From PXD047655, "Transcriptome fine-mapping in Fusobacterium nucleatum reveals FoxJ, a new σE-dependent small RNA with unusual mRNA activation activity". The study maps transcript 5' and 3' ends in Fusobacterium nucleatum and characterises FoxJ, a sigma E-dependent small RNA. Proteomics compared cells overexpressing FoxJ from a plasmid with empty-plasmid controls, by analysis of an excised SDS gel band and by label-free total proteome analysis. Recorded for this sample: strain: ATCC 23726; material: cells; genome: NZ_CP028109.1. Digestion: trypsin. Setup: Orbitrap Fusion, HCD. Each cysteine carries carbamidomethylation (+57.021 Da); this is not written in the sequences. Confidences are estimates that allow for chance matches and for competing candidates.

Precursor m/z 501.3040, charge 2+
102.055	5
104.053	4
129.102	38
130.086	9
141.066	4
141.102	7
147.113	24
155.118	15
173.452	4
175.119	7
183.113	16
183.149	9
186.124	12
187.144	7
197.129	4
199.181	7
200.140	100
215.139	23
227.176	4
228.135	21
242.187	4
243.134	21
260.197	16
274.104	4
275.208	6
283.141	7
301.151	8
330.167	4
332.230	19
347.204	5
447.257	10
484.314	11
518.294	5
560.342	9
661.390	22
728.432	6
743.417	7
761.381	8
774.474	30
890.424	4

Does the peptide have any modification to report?
None to report.

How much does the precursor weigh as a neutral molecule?
First m/z − 1.00728, then × 2: 1000.593 Da.

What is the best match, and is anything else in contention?
EIKINEKK
Assignment confidence: probable, 85%
Alternatives: NIIEEKKK - unlikely, 5%
More than one peptide fits the precursor and some of the fragments.

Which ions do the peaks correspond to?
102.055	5 [a1]
104.053	4 [none]
129.102	38 [y1-H2O]
130.086	9 [y1-NH3]
141.066	4 [none]
141.102	7 [none]
147.113	24 [y1]
155.118	15 [none]
173.452	4 [none]
175.119	7 [none]
183.113	16 [none]
183.149	9 [none]
186.124	12 [none]
187.144	7 [none]
197.129	4 [none]
199.181	7 [none]
200.140	100 [none]
215.139	23 [a2]
227.176	4 [none]
228.135	21 [none]
242.187	4 [none]
243.134	21 [b2]
260.197	16 [none]
274.104	4 [none]
275.208	6 [y2]
283.141	7 [none]
301.151	8 [none]
330.167	4 [none]
332.230	19 [none]
347.204	5 [none]
447.257	10 [none]
484.314	11 [b4]
518.294	5 [y4]
560.342	9 [none]
661.390	22 [none]
728.432	6 [none]
743.417	7 [none]
761.381	8 [none]
774.474	30 [none]
890.424	4 [none]

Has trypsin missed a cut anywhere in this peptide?
2, on the C-terminal side of K3 and K7.